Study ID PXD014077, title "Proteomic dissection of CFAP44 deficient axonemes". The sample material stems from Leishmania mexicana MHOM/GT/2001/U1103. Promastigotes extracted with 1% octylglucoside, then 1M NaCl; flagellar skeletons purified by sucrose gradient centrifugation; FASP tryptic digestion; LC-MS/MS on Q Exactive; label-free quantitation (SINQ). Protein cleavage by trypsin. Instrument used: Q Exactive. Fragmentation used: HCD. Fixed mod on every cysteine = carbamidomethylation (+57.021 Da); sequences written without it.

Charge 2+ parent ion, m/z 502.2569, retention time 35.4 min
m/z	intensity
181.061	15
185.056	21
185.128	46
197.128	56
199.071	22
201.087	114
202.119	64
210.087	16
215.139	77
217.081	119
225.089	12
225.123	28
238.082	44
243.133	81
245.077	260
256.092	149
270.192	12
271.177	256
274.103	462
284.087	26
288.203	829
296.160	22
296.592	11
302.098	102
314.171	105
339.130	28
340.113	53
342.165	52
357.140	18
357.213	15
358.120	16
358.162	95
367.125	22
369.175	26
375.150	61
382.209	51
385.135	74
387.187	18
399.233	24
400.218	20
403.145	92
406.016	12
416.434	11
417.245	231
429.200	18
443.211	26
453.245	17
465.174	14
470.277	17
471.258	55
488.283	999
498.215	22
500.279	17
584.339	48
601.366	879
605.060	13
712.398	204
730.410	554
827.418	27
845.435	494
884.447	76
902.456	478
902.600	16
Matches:
#1 TGDELAELR (confidence 99%)
Chemical formula: C41H70N12O17; Calculated monoisotopic mass: 1002.4982 Da; Explained intensity: 92%; Bonds covered: 7 of 8; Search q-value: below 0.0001
Identified fragments: y4+ = 488.28; y5+ = 601.37; y2+ = 288.20; y6+ = 730.41; y7+ = 845.44; y8+ = 902.46; b3+ = 274.10; internal DE = 245.08; y2-NH3+ = 271.18; y3+ = 417.25; y6-H2O+ = 712.40; b3-H2O+ = 256.09; internal DE-CO = 217.08; internal AE = 201.09; internal ELA = 314.17; internal GDE = 302.10; internal DEL = 358.16; b4+ = 403.15; internal EL = 243.13; internal EL-CO = 215.14; y8-H2O+ = 884.45; b4-H2O+ = 385.14; a4+ = 375.15; y4-NH3+ = 471.26; y5-NH3+ = 584.34; internal LA = 185.13; internal EL-H2O = 225.12; y7-H2O+ = 827.42; internal ELAE = 443.21; internal GDE-H2O = 284.09; y3-H2O+ = 399.23; internal ELA-H2O = 296.16; b5-H2O+ = 498.22; y3-NH3+ = 400.22; internal DELA = 429.20; y4-H2O+ = 470.28; y2-H2O+ = 270.19